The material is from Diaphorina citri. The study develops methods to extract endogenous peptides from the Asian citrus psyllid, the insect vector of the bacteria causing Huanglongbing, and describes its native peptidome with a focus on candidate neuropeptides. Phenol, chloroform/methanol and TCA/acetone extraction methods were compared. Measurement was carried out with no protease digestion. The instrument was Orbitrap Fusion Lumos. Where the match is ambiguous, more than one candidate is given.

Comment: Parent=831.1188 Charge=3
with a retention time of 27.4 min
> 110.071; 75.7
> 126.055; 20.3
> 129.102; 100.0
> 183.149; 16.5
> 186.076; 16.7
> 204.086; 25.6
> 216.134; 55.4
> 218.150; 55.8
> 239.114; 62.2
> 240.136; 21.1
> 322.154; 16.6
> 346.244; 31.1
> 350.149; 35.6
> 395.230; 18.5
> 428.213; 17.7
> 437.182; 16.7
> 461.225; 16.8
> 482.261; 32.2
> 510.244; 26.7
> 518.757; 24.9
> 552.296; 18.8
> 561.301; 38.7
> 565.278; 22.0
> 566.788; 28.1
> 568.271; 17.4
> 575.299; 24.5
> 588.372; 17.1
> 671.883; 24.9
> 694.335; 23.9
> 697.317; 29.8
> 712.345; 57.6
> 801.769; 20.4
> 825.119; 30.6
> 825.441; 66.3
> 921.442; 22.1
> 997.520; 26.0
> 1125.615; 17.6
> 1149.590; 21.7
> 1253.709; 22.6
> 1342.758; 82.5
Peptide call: HTETVEKNPLPTKEAIDLEKKA [90%]
Chemical formula: C109H183N29O37; Precursor mass error: +0.6 ppm; Matched intensity: 53%; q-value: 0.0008; Protein's organism: Diaphorina citri; Residues the ladder does not order: H1-T2, E3-V5, K7-P9, P11-D17, L18-E19, K21-A22
Fragment ions: 110.071 is imm(H), 218.150 is y2, 239.114 is b2, 346.244 is y3, 350.149 is b3-H2O, 461.225 is b8-H2O^2, 510.244 is b9-NH3^2, 518.757 is b9^2, 566.788 is b10-NH3^2, 568.271 is b5, 575.299 is b10^2, 588.372 is y5, 671.883 is y12^2, 697.317 is b6, 825.119 is p-H2O^3, 825.441 is p-NH3^3, 921.442 is b8-H2O, 1149.590 is b10, 1342.758 is y12